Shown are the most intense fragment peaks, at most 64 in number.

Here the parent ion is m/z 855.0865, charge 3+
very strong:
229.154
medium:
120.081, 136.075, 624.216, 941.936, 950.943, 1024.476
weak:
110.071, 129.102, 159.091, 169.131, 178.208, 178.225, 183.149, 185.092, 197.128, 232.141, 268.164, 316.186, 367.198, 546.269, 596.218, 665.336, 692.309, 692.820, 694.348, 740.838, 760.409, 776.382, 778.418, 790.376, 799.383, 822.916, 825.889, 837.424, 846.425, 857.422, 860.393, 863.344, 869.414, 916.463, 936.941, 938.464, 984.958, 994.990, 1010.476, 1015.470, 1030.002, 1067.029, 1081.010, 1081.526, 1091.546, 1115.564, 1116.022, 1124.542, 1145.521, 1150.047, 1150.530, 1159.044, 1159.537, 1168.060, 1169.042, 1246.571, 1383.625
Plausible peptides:
* GDGPC(cam)HPAAGVNIHPVASYFLSSPL [99%]
Modified residues: carbamidomethylation on C5
Molecular formula: C115H171N31O34S
Precursor error: +2.0 ppm
Intensity explained: 76%
Cleavages seen: 13 of 24
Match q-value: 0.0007
Termini: one end was not made by the enzyme
Peak assignments:
  229.154 y2
  316.186 y3
  624.216 b6
  863.344 b9
  1246.571 b13
  1383.625 b14
  692.309 b14++
  740.838 b15++
  790.376 b16++
  825.889 b17++
  869.414 b18++
  950.943 b19++
  1024.476 b20++
  1081.010 b21++
  1124.542 b22++
  1168.060 b23++
  860.393 b18-H2O++
  941.936 b19-H2O++
  1015.470 b20-H2O++
  1116.022 b22-NH3++
  1159.044 b23-H2O++
  1159.537 b23-NH3++
  596.218 a6
  169.131 int. PV-CO
  185.092 int. SP
  197.128 int. PV
  268.164 int. PVA
  665.336 int. PVASYF
  110.071 imm H
  120.081 imm F
  136.075 imm Y
  692.820 b14++ isotope
  1081.526 b21++ isotope

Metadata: Precursors were fragmented using HCD; instrument: Orbitrap Fusion ETD. The sample consists of synthetic peptides.